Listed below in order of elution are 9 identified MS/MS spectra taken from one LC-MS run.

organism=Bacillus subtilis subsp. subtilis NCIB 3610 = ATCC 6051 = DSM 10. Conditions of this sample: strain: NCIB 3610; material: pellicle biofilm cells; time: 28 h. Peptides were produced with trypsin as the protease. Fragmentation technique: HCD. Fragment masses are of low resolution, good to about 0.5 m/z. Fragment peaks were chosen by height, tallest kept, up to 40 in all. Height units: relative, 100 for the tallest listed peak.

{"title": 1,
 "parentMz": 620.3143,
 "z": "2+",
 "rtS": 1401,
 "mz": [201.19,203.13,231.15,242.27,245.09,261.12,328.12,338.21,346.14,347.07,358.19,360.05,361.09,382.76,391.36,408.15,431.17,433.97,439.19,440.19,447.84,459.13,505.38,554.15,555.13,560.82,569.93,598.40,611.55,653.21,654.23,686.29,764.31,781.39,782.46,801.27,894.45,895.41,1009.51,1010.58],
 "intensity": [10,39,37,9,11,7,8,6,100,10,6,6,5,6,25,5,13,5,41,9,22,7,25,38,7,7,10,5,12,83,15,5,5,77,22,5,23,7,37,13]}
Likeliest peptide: TEDIKVDTYR
How sure: 0.99
Alternative assignments: none close
Calculated mass: 1238.6143 Da; Neutral mass: 1238.614 Da
Interpreted peaks:
203.13 a(2)
231.15 b(2)
328.12 b(3)-H2O
338.21 y(2)
346.14 b(3)
391.36 y(6)(2+)
431.17 a(4)
439.19 y(3)
440.19 y(3) isotope
447.84 y(7)(2+)
459.13 b(4)
505.38 y(8)(2+)
554.15 y(4)
555.13 y(4) isotope
560.82 y(9)-H2O(2+)
569.93 y(9)(2+)
611.55 p-H2O(2+)
653.21 y(5)
654.23 y(5) isotope
686.29 b(6)
764.31 y(6)-NH3
781.39 y(6)
782.46 y(6) isotope
801.27 b(7)
894.45 y(7)
895.41 y(7) isotope
1009.51 y(8)
1010.58 y(8) isotope

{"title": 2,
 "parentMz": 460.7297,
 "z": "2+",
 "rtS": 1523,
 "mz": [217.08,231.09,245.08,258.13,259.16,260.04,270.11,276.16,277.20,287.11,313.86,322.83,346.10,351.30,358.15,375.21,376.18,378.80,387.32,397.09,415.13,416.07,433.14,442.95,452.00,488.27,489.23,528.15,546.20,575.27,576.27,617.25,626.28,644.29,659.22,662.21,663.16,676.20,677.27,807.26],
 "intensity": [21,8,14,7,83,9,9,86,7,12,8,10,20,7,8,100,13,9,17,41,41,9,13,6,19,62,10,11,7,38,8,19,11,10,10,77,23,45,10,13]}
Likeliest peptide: [-17.0265]-QM[+15.9949]SSLVTR
How sure: 0.99
Alternative assignments: none close
Calculated mass: 919.4433 Da; Neutral mass: 919.445 Da
Interpreted peaks:
231.09 a(2)
258.13 y(2)-H2O
259.16 b(2)
276.16 y(2)
346.10 b(3)
358.15 y(3)-NH3
375.21 y(3)
376.18 y(3) isotope
415.13 b(4)-H2O
433.14 b(4)
452.00 p-H2O(2+)
488.27 y(4)
489.23 y(4) isotope
528.15 b(5)-H2O
546.20 b(5)
575.27 y(5)
576.27 y(5) isotope
617.25 a(6)
662.21 y(6)
663.16 y(6) isotope

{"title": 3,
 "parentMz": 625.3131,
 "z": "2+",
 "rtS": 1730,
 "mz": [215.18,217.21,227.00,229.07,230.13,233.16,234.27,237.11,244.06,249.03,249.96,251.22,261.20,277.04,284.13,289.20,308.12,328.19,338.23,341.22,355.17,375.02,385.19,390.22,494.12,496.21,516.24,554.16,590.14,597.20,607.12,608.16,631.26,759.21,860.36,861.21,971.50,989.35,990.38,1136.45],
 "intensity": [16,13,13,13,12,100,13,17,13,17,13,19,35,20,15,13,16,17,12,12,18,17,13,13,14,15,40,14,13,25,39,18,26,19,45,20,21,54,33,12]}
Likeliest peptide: LFETQDNLNR
How sure: 0.99
Alternative assignments: none close
Calculated mass: 1248.6099 Da; Neutral mass: 1248.612 Da
Interpreted peaks:
233.16 a(2)
261.20 b(2)
289.20 y(2)
385.19 y(3)-NH3
390.22 b(3)
516.24 y(4)
631.26 y(5)
759.21 y(6)
860.36 y(7)
861.21 y(7) isotope
989.35 y(8)
990.38 y(8) isotope
1136.45 y(9)

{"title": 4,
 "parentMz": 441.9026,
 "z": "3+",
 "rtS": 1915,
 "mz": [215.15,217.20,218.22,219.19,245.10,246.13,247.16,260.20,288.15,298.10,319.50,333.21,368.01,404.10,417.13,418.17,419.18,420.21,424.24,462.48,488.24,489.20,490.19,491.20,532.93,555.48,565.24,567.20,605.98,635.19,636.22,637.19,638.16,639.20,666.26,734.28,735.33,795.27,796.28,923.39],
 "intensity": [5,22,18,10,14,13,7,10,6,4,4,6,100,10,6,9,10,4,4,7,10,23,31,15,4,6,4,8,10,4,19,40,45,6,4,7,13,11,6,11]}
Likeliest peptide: ITWKEVYAGEK
How sure: 0.90
Alternative assignments: none close
Calculated mass: 1322.6871 Da; Neutral mass: 1322.686 Da
Interpreted peaks:
215.15 b(2)
333.21 y(3)
404.10 y(4)
462.48 y(8)(2+)
555.48 y(9)(2+)
567.20 y(5)
605.98 y(10)(2+)
666.26 y(6)
795.27 y(7)
796.28 y(7) isotope
923.39 y(8)

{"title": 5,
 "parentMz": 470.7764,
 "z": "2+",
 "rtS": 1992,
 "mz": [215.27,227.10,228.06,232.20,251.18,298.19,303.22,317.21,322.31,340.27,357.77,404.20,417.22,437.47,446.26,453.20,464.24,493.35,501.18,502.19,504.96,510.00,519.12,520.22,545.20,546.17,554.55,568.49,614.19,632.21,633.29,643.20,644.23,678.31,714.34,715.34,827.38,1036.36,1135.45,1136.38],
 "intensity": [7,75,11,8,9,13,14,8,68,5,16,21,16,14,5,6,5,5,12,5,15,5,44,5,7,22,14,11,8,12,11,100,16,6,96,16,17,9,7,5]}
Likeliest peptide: LLAPEIER
How sure: 0.99
Alternative assignments: none close
Calculated mass: 939.5389 Da; Neutral mass: 939.538 Da
Interpreted peaks:
227.10 b(2)
298.19 b(3)
322.31 y(5)(2+)
357.77 y(6)(2+)
417.22 y(3)
546.17 y(4)
643.20 y(5)
644.23 y(5) isotope
714.34 y(6)
715.34 y(6) isotope
827.38 y(7)

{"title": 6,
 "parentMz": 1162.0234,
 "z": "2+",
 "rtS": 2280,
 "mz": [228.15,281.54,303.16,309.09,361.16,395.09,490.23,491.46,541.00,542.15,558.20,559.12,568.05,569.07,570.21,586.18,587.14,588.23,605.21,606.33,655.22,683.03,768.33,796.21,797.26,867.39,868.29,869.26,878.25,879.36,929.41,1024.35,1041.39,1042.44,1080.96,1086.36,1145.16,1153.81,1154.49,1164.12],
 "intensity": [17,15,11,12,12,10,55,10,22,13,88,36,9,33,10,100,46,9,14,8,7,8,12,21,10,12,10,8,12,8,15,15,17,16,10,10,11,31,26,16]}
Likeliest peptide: YNGGGHPLASGASIYSWDEADR
How sure: 0.99
Alternative assignments: none close
Calculated mass: 2322.0301 Da; Neutral mass: 2322.032 Da
Interpreted peaks:
361.16 y(3)
490.23 y(4)
558.20 a(6)
586.18 b(6)
587.14 b(6) isotope
605.21 y(5)
655.22 a(7)
768.33 a(8)
796.21 b(8)
797.26 b(8) isotope
867.39 b(9)
878.25 y(7)
879.36 y(7) isotope
1024.35 y(8)-NH3
1041.39 y(8)
1080.96 y(21)(2+)
1153.81 p-NH3(2+)
1154.49 y(9)

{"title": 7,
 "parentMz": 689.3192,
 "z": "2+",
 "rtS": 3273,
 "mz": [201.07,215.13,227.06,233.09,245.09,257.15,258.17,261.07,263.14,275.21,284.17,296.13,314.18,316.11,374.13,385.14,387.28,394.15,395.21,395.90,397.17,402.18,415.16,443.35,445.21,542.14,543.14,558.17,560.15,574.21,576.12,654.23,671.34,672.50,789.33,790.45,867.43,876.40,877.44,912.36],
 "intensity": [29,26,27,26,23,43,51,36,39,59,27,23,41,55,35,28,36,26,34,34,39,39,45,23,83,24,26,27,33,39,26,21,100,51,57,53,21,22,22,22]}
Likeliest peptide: EALIEDPSMELM
How sure: 0.90
Alternative assignments: none close
Calculated mass: 1376.6204 Da; Neutral mass: 1376.624 Da
Interpreted peaks:
201.07 b(2)
245.09 y(2)-H2O
263.14 y(2)
296.13 b(3)-H2O
314.18 b(3)
671.34 b(6)
672.50 b(6) isotope

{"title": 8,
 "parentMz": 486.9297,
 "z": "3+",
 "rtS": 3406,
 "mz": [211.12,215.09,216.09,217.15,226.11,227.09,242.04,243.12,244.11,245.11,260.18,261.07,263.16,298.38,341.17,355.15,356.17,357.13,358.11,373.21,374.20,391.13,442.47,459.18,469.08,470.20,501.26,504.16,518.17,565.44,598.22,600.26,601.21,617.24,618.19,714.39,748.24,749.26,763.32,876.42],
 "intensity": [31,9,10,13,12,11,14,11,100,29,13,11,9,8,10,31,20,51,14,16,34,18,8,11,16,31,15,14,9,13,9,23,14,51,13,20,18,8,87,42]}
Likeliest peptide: NEILQLMMIEPK
How sure: 0.99
Alternative assignments: none close
Calculated mass: 1457.7622 Da; Neutral mass: 1457.767 Da
Interpreted peaks:
216.09 a(2)
226.11 y(2)-H2O or b(2)-H2O
244.11 y(2)
355.15 y(3)-H2O
357.13 b(3)
358.11 b(3) isotope
373.21 y(3)
470.20 b(4)
598.22 b(5)
600.26 y(5)-NH3
617.24 y(5)
618.19 y(5) isotope
748.24 y(6)
749.26 y(6) isotope

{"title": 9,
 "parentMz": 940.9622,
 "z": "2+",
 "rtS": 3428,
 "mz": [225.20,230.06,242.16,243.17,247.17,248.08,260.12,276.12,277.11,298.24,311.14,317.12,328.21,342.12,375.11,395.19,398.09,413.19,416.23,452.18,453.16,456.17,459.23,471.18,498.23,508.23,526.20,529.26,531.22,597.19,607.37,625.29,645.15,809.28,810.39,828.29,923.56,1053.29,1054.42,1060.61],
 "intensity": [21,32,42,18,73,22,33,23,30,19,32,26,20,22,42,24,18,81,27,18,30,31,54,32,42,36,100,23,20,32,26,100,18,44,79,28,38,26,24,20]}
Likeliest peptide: VM[+15.9949]QPEDLAEYMVAQLK
How sure: 0.85
Alternative assignments: none close
Calculated mass: 1879.9060 Da; Neutral mass: 1879.910 Da
Interpreted peaks:
242.16 y(2)-H2O
247.17 b(2)
260.12 y(2)
375.11 b(3)
459.23 y(4)